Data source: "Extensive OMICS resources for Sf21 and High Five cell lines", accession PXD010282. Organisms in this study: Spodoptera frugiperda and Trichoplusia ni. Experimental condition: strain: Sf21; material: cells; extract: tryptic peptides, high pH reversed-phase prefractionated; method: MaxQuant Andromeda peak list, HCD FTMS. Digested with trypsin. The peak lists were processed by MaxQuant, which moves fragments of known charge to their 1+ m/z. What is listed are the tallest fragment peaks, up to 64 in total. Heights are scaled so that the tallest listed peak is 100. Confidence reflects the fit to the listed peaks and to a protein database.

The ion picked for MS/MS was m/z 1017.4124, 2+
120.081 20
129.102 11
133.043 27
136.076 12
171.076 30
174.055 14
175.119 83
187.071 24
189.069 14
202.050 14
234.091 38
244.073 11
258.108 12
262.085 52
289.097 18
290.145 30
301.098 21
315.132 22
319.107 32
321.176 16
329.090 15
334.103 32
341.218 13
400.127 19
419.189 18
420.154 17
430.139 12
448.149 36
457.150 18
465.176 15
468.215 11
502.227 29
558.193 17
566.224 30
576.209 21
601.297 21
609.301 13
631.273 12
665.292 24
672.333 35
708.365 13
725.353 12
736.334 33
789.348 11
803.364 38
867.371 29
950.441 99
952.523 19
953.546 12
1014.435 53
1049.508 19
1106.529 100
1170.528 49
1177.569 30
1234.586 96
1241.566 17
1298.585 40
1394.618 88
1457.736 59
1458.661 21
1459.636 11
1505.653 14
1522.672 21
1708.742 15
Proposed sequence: C(+57.02)TGEQC(+57.02)GAGVFMAVM(+15.99)EDR, 99%
Chemical formula: C80H128N24O30S4 | Monoisotopic mass: 2032.8111 Da | Mass error: -0.4 ppm | Order not shown by the fragments: C1-T2, G9-V10
Assignments: 175.119 y1; 290.145 y2; 419.189 y3; 566.224 y4; 665.292 y5; 736.334 y6; 867.371 y7; 1014.435 y8; 1170.528 y10; 1241.566 y11; 1298.585 y12; 262.085 b2; 319.107 b3; 448.149 b4; 576.209 b5; 502.227 y4-CH4SO; 601.297 y5-CH4SO; 672.333 y6-CH4SO; 950.441 y8-CH4SO; 1049.508 y9-CH4SO; 1106.529 y10-CH4SO; 1177.569 y11-CH4SO; 1234.586 y12-CH4SO; 1394.618 y13-CH4SO; 1522.672 y14-CH4SO; 1708.742 y16-CH4SO; 244.073 b2-H2O; 301.098 b3-H2O; 430.139 b4-H2O; 558.193 b5-H2O; 133.043 a1; 234.091 a2; 420.154 a4; 289.097 int(C(+57.02)GA); 315.132 int(GEQ); 120.081 Imm-F